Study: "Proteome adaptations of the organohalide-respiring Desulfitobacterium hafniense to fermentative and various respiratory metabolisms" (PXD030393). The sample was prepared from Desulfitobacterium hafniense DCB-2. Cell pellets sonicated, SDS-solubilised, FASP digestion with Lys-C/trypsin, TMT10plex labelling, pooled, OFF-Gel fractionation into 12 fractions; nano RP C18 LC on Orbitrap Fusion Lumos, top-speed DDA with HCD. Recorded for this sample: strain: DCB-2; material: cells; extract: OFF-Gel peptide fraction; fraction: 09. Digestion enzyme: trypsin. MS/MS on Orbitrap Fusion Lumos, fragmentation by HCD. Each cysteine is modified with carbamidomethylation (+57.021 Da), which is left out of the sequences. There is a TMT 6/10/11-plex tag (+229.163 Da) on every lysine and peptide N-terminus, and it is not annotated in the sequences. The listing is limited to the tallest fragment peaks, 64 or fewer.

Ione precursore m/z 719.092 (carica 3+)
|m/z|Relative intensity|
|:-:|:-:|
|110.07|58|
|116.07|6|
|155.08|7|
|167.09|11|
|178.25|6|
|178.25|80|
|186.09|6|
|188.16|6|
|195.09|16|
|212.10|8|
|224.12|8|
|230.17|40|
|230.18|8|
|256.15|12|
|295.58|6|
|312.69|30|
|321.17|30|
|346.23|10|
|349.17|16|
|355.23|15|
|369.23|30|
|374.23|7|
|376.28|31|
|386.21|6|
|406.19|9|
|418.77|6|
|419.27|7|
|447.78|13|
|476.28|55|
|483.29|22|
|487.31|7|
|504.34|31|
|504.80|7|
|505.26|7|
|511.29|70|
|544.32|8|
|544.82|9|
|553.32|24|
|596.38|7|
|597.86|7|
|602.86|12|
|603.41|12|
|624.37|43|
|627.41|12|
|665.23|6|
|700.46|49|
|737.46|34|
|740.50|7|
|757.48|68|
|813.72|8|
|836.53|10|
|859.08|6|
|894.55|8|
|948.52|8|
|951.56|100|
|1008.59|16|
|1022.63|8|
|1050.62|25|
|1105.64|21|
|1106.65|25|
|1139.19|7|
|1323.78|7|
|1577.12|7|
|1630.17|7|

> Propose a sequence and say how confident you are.
GSHLLVDVPGGHGPVQK, probability 99%

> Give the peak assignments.
b7 951.56
b3 511.29
y5 757.48
Imm-H 110.07
b7++ 476.28
y4 700.46
b4 624.37
tag ion 230.17
b5 737.46
y2 504.34
y1 376.28
b5++ 369.23
b4++ 312.69
y9 iso1 1106.65
b8 1050.62
y9++ 553.32
a3 483.29
y9 1105.64
y8 1008.59
int. GH 195.09
int. PGGH 349.17
y6++ 447.78
y3 603.41
b10++ 602.86
b3++ 256.15
int. GH-CO 167.09
a2 346.23
b6 836.53
int. PGGHG 406.19
a8 1022.63
y6 894.55
int. PGG 212.10
y8++ 504.80
y2-NH3 487.31
int. PG 155.08
b2 374.23
a4 596.38
b6++ 418.77

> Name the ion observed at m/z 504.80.
The ion y8++ gives the peak at m/z 504.80; it corresponds to the last 8 residues (GGHGPVQK), charge 2+.

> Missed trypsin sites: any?
No site was missed.